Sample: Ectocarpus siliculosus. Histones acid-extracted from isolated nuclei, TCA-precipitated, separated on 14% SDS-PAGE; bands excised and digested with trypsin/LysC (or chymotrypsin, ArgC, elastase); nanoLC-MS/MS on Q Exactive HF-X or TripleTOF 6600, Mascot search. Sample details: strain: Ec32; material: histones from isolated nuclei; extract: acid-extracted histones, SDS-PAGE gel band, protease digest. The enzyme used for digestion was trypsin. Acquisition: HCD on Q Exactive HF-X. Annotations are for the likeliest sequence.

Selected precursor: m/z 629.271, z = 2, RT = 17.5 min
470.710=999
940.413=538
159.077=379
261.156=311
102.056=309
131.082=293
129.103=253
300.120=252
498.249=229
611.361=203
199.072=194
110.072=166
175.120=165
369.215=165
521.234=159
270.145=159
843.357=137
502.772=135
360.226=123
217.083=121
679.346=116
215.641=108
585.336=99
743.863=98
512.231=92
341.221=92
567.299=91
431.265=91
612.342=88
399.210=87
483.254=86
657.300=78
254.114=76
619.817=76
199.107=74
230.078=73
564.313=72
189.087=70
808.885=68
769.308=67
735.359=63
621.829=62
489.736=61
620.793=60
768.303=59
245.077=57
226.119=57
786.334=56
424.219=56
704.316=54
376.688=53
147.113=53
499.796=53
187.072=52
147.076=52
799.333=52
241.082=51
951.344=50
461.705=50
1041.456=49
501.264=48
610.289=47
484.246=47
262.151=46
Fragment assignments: 262.151 -> y2+, 399.210 -> y3+, 657.300 -> y5+, 786.334 -> y6+, 843.357 -> y7+, 940.413 -> y8+, 470.710 -> y8++, 1041.456 -> y9+, 521.234 -> y9++, 217.083 -> b2+, 769.308 -> y6-NH3+, 461.705 -> y8-H2O++, 512.231 -> y9-H2O++, 199.072 -> b2-H2O+, 300.120 -> b3-H2O+, 189.087 -> a2+, 102.056 -> E immonium, 110.072 -> H immonium
Best candidate: DTTPGEEEHRS
Confidence: 0.99
Competing matches: none
Modifications: none; Elemental formula: C49H76N16O23; Calculated mass: 1256.5269 Da; Share of listed intensity explained: 42%; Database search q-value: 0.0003; Residues whose order the peaks leave open: D1-T2, R10-S11